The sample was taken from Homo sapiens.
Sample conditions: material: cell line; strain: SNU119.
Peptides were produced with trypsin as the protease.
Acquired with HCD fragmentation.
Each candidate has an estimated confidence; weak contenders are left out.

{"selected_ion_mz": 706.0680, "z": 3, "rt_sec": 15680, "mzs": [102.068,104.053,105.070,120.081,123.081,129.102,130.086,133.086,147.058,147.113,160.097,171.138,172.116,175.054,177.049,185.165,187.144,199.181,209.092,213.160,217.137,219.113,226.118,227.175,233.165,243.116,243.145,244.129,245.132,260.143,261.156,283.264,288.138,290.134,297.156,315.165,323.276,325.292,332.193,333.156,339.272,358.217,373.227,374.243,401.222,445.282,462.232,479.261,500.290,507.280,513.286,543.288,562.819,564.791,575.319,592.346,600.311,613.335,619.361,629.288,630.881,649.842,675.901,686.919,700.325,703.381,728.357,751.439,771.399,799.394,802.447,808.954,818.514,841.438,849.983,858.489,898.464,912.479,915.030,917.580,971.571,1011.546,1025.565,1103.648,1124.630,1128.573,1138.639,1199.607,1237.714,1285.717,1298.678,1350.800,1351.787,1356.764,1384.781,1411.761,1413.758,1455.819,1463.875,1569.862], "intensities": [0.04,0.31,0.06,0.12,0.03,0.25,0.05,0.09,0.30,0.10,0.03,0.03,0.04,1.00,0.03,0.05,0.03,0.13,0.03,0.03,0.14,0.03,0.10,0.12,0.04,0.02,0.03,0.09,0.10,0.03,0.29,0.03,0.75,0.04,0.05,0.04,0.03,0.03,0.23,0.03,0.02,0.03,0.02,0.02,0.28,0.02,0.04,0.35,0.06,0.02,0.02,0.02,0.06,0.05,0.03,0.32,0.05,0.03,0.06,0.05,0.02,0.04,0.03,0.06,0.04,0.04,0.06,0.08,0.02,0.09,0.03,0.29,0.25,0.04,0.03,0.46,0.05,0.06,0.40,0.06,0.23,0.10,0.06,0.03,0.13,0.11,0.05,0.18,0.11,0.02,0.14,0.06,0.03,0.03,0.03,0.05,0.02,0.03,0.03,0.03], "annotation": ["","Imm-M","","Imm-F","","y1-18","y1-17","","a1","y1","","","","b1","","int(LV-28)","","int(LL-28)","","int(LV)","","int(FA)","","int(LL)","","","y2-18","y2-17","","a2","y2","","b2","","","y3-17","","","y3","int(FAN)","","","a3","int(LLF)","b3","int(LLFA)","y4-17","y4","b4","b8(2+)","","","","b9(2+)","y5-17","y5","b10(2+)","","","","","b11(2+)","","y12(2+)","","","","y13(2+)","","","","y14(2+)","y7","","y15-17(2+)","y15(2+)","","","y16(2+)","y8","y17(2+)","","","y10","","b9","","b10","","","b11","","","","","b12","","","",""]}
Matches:
1. (carb)-MLLVDELRDAVLLLFANK (high, 99%)
Modified residues: carbamylation on the N-terminus | Calculated mass: 2115.1762 Da | Precursor mass error: +2.8 ppm | Bond coverage: 16 of 17 | From protein: ADP-ribosylation factor 4 (ARF4, P18085) | Residues: 110-127 | Species: Homo sapiens | Measured neutral mass: 2115.182 Da | Order not fixed by the main ion series: L7-R8